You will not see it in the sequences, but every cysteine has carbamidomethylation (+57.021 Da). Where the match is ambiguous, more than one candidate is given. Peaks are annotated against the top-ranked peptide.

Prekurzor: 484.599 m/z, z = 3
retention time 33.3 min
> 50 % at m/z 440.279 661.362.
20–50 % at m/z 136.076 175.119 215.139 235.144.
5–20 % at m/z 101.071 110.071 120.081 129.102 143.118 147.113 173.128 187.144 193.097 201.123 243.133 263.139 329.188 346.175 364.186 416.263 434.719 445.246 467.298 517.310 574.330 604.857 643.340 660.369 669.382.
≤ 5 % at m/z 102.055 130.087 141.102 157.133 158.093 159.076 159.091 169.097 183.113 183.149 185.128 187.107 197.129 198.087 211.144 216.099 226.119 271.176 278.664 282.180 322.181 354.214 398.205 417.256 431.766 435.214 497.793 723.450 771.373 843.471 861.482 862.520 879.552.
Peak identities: y1 at 175.119, y4 at 416.263, y5 at 517.310, y6 at 574.330, y7 at 661.362, y9 at 861.482, b2 at 263.139, b3 at 364.186, y1-NH3 at 158.093, y2-NH3 at 271.176, y6-H2O^2 at 278.664, y7-H2O^2 at 322.181, y9-H2O at 843.471, b3-H2O at 346.175, b4-H2O at 445.246, a2 at 235.144, internal GTG-H2O at 198.087, internal GTG at 216.099, immonium Q at 101.071, immonium Y at 136.076
Peptide call: YVTVQSISGTGALR, 0.99
Explained intensity: 38%; Bond coverage: 8 of 13; Taxon: Equus caballus; Observed mass: 1450.775 Da

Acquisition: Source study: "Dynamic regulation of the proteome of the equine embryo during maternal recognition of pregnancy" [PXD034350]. Derived from Equus caballus. Recorded for this sample: material: embryo (conceptus). The proteins underwent trypsin digestion. The spectra come from Q Exactive HF, and fragmentation was by HCD.